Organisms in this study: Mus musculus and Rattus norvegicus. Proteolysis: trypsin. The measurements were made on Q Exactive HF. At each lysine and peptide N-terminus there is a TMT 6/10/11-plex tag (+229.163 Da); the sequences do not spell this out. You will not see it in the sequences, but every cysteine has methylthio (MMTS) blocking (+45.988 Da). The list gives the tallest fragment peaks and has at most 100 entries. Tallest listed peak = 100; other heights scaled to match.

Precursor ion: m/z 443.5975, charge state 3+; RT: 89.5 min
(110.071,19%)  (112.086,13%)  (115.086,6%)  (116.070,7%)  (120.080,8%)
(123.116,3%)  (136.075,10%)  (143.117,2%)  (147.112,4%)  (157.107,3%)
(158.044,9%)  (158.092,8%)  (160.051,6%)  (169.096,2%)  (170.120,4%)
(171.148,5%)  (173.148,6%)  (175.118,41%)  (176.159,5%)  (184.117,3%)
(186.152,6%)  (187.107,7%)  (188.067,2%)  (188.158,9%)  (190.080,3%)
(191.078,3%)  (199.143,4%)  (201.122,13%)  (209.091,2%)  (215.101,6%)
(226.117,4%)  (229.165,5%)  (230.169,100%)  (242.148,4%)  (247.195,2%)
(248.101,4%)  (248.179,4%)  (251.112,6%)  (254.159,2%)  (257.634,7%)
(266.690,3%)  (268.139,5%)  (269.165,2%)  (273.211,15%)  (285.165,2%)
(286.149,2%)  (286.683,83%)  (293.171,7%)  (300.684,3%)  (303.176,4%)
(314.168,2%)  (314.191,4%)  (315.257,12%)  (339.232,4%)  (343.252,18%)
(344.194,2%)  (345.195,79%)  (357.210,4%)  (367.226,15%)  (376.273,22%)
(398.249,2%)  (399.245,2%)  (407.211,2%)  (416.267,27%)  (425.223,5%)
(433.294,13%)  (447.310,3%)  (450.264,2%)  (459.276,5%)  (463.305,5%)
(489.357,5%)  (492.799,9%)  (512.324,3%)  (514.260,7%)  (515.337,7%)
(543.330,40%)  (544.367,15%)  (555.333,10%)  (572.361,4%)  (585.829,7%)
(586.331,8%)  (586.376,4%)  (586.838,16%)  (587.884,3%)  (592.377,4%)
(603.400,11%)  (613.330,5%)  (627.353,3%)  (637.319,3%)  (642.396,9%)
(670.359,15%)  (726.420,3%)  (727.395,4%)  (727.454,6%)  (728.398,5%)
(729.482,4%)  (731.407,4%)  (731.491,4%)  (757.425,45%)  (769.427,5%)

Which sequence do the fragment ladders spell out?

Precursor m/z 443.5975, charge 3+, neutral mass 1327.771 Da.

For the y series, read from the C-terminus and start from water plus a proton (19.018):
y1 175.118: +156.100 = R
y3 459.276: +284.158 = tentatively Q + R, order unknown
y4 572.361: +113.085 = L/I
From the last y ion up to MH+: 756.42 = residues not identified by this step

The b ions, taken from the N-terminus, build up from a proton (1.007):
b1 345.195: +344.188 = D with the terminal +229.16
b3 543.330: +198.135 = perhaps V + V
b4 642.396: +99.066 = V
b5 757.425: +115.029 = D

Result: D(198.135 Da)VDL(284.158 Da)R, incomplete where a mass is shown. Mass does not tell L from I, so L stands for either.

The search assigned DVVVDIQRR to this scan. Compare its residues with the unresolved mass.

Gap 198.135 -> VV (198.137)
Gap 284.158 -> QR (284.160)
Total: 1327.777 Da calculated, 1327.771 Da from the precursor.

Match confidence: 99%
Explained peaks: 112.086 = R-NH3 immonium, 157.107 = y1-H2O, 158.092 = y1-NH3, 171.148 = int VV-CO, 175.118 = y1, 187.107 = int VD-CO, 199.143 = int VV, 215.101 = int VD, 230.169 = tag ion, 242.148 = int IQ, 285.165 = int QR, 286.683 = y4++, 314.168 = int VVD, 314.191 = y2-NH3, 344.194 = y5++, 345.195 = b1, 398.249 = int IQR, 416.267 = a2, 459.276 = y3, 492.799 = y8++, 515.337 = a3, 543.330 = b3, 555.333 = y4-NH3, 572.361 = y4, 642.396 = b4, 670.359 = y5-NH3, 757.425 = b5, 769.427 = y6-NH3